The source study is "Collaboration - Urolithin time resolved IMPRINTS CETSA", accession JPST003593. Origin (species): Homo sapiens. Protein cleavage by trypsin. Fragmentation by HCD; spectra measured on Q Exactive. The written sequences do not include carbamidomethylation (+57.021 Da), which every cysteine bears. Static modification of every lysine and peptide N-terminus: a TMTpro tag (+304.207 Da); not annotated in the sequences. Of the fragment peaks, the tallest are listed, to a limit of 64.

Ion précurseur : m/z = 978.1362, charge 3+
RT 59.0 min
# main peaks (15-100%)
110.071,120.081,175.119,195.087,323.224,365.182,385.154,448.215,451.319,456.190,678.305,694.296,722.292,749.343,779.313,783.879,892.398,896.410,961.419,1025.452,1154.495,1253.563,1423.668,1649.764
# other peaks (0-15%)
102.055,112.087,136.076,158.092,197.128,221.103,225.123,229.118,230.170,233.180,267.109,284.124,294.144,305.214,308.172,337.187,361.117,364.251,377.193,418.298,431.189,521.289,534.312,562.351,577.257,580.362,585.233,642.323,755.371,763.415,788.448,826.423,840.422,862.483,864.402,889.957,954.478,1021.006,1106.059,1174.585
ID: Q(-nh3)LCAEHGISPEGIVEEFATEGTDR [65%] / another sequence or form [35%]
Assigned peaks:
102.055: E immonium
110.071: H immonium
112.087: R-NH3 immonium
120.081: F immonium
158.092: y1-NH3
175.119: y1
195.087: int. HG
229.118: int. VE
267.109: int. EH
284.124: int. PEG
305.214: tag ion
308.172: int. HGI
361.117: int. CAE
431.189: y4-NH3
448.215: y4
577.257: y5
642.323: b9²⁺
678.305: y6
749.343: y7
755.371: b11²⁺
783.879: b12²⁺
840.422: b13²⁺
889.957: b14²⁺
896.410: y8
954.478: b15²⁺
1025.452: y9
1154.495: y10
1253.563: y11
1423.668: y13
1649.764: y15